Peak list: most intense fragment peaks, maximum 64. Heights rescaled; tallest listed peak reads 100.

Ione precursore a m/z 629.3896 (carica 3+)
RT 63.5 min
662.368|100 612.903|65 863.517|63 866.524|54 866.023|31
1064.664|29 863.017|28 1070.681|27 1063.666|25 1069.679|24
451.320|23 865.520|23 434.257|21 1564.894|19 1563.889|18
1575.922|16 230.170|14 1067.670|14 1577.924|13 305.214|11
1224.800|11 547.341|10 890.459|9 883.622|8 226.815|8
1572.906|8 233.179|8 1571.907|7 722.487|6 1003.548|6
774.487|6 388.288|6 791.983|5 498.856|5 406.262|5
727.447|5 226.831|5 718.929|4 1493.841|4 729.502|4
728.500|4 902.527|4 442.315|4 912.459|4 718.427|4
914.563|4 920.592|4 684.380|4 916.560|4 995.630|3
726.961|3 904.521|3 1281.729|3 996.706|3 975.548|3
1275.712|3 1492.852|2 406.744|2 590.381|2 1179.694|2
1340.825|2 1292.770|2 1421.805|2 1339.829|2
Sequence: [TMTpro]-ELDPMIK[TMTpro]K[TMTpro]
Confidence: 50%
Other contenders: [TMTpro]-ELDPMLK[TMTpro]K[TMTpro] (50%)
The I/L forms fit the peaks equally well.
Neutral mass: 1885.147 Da
Ion assignments (first sequence):
662.368,b3
612.903,y5 2+
451.320,y1
434.257,b1
305.214,intact tag
1224.800,y5
547.341,b2
890.459,b5
883.622,y2
1003.548,b6
774.487,int PMIK[TMTpro]
498.856,y3 2+
406.262,a1
718.929,b7 2+ isotope
442.315,y2 2+
718.427,b7 2+
726.961,y7 2+
996.706,y3
975.548,a6
1340.825,y6 isotope
1339.829,y6

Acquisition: Proteolysis: trypsin. Instrument of acquisition: Orbitrap Fusion Lumos.